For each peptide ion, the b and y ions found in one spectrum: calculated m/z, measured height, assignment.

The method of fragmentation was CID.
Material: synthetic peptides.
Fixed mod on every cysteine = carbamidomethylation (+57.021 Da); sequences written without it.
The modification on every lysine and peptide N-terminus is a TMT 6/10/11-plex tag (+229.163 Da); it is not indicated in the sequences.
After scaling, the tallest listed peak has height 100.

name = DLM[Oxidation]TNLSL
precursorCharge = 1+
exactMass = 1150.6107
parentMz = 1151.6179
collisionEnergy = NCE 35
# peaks
933.491  100 (b6)
1020.523  73 (b7)
820.407  48 (b5)
458.281  21 (b2)
345.197  13 (b1)
605.317  13 (b3)
706.364  12 (b4)
807.428  6 (y7)

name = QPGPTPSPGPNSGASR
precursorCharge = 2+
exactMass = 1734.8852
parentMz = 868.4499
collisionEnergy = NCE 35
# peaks
1378.671  100 (y15)
689.839  60 (y15²⁺)
358.229  43 (b1)
1026.496  35 (y11)
842.411  22 (y9)
710.403  11 (b5)
894.488  9 (b7)
1224.597  8 (y13)
513.752  5 (y11²⁺)
421.709  4 (y9²⁺)
512.303  4 (b3)
745.359  4 (y8)
1281.618  4 (y14)
641.313  3 (y14²⁺)
688.337  3 (y7)
929.444  3 (y10)
477.242  2 (y5)
591.284  2 (y6)
612.802  2 (y13²⁺)
1048.562  2 (b9)
1127.544  2 (y12)
1561.781  2 (b15)
390.210  1 (y4)
455.282  1 (b2)
564.276  1 (y12²⁺)
1259.658  1 (b11)

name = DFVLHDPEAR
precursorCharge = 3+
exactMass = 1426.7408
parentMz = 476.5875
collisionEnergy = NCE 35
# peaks
246.156  100 (y2)
704.418  93 (b4)
591.334  79 (b3)
421.242  42 (b5²⁺)
472.251  37 (y4)
362.672  29 (y6²⁺)
587.278  28 (y5)
492.266  18 (b2)
724.337  13 (y6)
175.119  9 (y1)
345.197  9 (b1)
542.283  9 (y9²⁺)
419.214  7 (y7²⁺)
627.322  6 (b9²⁺)
468.749  4 (y8²⁺)
527.282  4 (b7²⁺)
236.629  3 (y4²⁺)
375.199  3 (y3)
956.504  3 (b6)
294.143  2 (y5²⁺)
837.421  1 (y7)

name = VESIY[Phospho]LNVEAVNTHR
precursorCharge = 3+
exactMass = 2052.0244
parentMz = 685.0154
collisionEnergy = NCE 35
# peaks
658.397  100 (b4)
826.417  76 (y7)
901.427  59 (b5)
697.374  53 (y6)
527.268  51 (y4)
626.337  46 (y5)
698.324  31 (y11²⁺)
1128.554  28 (b7)
925.485  22 (y8)
463.246  21 (y8²⁺)
1014.511  21 (b6)
413.226  17 (y3)
545.313  17 (b3)
576.810  17 (y10²⁺)
798.383  17 (y13²⁺)
458.281  15 (b2)
349.191  11 (y6²⁺)
312.178  9 (y2)
313.672  7 (y5²⁺)
329.239  7 (b1)
1039.528  7 (y9)
520.268  6 (y9²⁺)
754.867  6 (y12²⁺)
862.904  5 (y14²⁺)
1227.622  5 (b8)
939.964  4 (b14²⁺)
264.138  2 (y4²⁺)
1152.612  2 (y10)
1356.665  2 (b9)
1427.702  1 (b10)

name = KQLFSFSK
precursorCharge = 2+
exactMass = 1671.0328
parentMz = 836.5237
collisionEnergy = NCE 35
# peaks
587.428  100 (b1)
1085.619  93 (y7)
697.408  90 (y4)
715.487  69 (b2)
975.639  66 (b4)
844.477  64 (y5)
957.561  58 (y6)
463.308  55 (y2)
828.571  51 (b3)
610.376  42 (y3)
1209.740  40 (b6)
1062.671  38 (b5)
376.276  37 (y1)
1296.772  36 (b7)
605.373  10 (b6²⁺)
648.889  10 (b7²⁺)
531.839  7 (b5²⁺)
488.323  4 (b4²⁺)
543.313  2 (y7²⁺)

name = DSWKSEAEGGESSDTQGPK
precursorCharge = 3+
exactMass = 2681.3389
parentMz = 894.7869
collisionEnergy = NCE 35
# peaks
962.452  100 (b14²⁺)
1262.678  50 (b7)
759.456  49 (y5)
817.907  44 (b11²⁺)
696.364  36 (b8²⁺)
1077.005  35 (b16²⁺)
530.350  31 (y3)
596.324  28 (b6²⁺)
1105.516  20 (b17²⁺)
1169.582  19 (y18²⁺)
861.423  18 (b12²⁺)
473.328  17 (y2)
631.843  17 (b7²⁺)
1048.547  17 (y8)
961.515  16 (y7)
1291.633  14 (y11)
1012.976  13 (b15²⁺)
874.483  12 (y6)
345.197  11 (b1)
724.875  11 (b9²⁺)
753.385  10 (b10²⁺)
376.276  9 (y1)
531.803  9 (b5²⁺)
658.409  9 (y4)
488.287  8 (b4²⁺)
1234.611  6 (y10)
1033.026  5 (y16²⁺)
1126.066  5 (y17²⁺)
1491.712  5 (y13)
617.809  4 (y10²⁺)
975.566  4 (b4)
1191.641  4 (b6)
1391.721  4 (b8)
618.308  3 (b3)
904.939  3 (b13²⁺)
1062.598  3 (b5)
1154.042  3 (b18²⁺)
1177.590  3 (y9)
1420.675  3 (y12)
1634.806  3 (b11)
432.229  2 (b2)
710.841  2 (y12²⁺)
1448.742  2 (b9)
646.320  1 (y11²⁺)
854.397  1 (y15²⁺)

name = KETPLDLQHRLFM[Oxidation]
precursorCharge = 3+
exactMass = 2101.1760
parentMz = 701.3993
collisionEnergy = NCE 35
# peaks
571.845  100 (b6²⁺)
628.387  19 (b7²⁺)
960.508  19 (y7)
358.739  17 (b2²⁺)
587.428  11 (b1)
409.263  10 (b3²⁺)
514.331  8 (b5²⁺)
643.340  7 (y10²⁺)
719.366  7 (y5)
817.518  6 (b3)
895.538  6 (b11²⁺)
969.072  6 (b12²⁺)
582.307  5 (y4)
838.996  5 (b10²⁺)
847.424  5 (y6)
716.471  4 (b2)
760.945  4 (b9²⁺)
1285.672  4 (y10)
294.218  3 (b1²⁺)
480.758  3 (y7²⁺)
538.271  3 (y8²⁺)
594.813  3 (y9²⁺)
1075.535  3 (y8)
1142.682  3 (b6)
313.122  2 (y2)
360.187  2 (y5²⁺)
426.206  2 (y3)
457.789  2 (b4²⁺)
1255.766  2 (b7)
914.571  1 (b4)
1027.655  1 (b5)
1188.619  1 (y9)

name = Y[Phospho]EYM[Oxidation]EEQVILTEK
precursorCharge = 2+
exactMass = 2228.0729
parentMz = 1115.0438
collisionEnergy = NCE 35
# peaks
719.450  100 (y4)
832.534  83 (y5)
606.366  66 (y3)
1510.637  59 (b9)
1397.553  50 (b8)
1059.661  46 (y7)
1188.704  40 (y8)
376.276  39 (y1)
931.603  36 (y6)
1041.384  36 (b5)
1170.426  33 (b6)
1623.721  31 (b10)
602.242  28 (b2)
505.318  27 (y2)
1317.746  25 (y9)
765.306  23 (b3)
1298.485  21 (b7)
912.341  16 (b4)
473.200  14 (b1)
1627.845  14 (y11)
814.426  13 (y11²⁺)
1464.782  10 (y10)
1853.812  10 (b12)
1756.888  8 (y12)
659.377  6 (y9²⁺)
530.334  2 (y7²⁺)

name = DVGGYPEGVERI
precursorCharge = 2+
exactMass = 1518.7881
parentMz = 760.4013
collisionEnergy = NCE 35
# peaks
721.372  100 (b5)
947.467  79 (b7)
573.336  77 (y5)
1076.537  53 (y10)
694.854  52 (b11²⁺)
345.197  51 (b1)
1175.605  51 (y11)
799.431  41 (y7)
1232.600  25 (b10)
558.308  24 (b4)
1103.557  19 (b9)
444.266  17 (b2)
1004.489  16 (b8)
1019.516  14 (y9)
501.287  13 (b3)
962.494  11 (y8)
288.203  10 (y2)
702.378  5 (y6)
818.425  5 (b6)
417.246  4 (y3)
400.219  2 (y7²⁺)
516.314  1 (y4)